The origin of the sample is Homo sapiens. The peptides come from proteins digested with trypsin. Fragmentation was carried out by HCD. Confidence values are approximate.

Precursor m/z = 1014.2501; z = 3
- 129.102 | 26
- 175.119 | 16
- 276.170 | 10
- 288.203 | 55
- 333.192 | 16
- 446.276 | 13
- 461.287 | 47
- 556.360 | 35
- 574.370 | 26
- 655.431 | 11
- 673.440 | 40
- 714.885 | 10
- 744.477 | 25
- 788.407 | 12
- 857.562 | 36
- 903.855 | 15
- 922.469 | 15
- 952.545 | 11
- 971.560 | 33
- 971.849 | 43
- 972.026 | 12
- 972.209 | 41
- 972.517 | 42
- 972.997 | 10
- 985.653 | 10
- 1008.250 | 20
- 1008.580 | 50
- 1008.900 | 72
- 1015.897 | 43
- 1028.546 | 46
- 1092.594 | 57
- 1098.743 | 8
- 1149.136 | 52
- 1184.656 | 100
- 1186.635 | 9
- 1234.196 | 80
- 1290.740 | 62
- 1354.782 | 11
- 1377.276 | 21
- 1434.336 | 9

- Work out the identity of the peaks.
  [(1184.656, "y_20++"), (1234.196, "y_21++"), (1290.740, "y_22++"), (1092.594, "y_18++"), (288.203, "y_2+"), (1149.136, "y_19++"), (1008.580, "prec-NH3+++"), (461.287, "b_4+"), (1028.546, "y_17++"), (673.440, "b_6+"), (857.562, "b_8+"), (556.360, "b_5-H2O+"), (574.370, "b_5+"), (744.477, "b_7+"), (1377.276, "b_24++"), (1008.250, "prec-H2O+++"), (333.192, "b_3+"), (175.119, "y_1+"), (922.469, "y_15++"), (446.276, "internal GFKL"), (788.407, "y_6+"), (655.431, "b_6-H2O+"), (952.545, "y_24+++"), (1354.782, "y_23++"), (985.653, "b_9+"), (276.170, "internal FK"), (714.885, "y_11++"), (1186.635, "y_9+"), (1098.743, "b_10+")]

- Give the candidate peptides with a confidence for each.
  KGFKLVALKLVQASEELLREHYAELR (firm)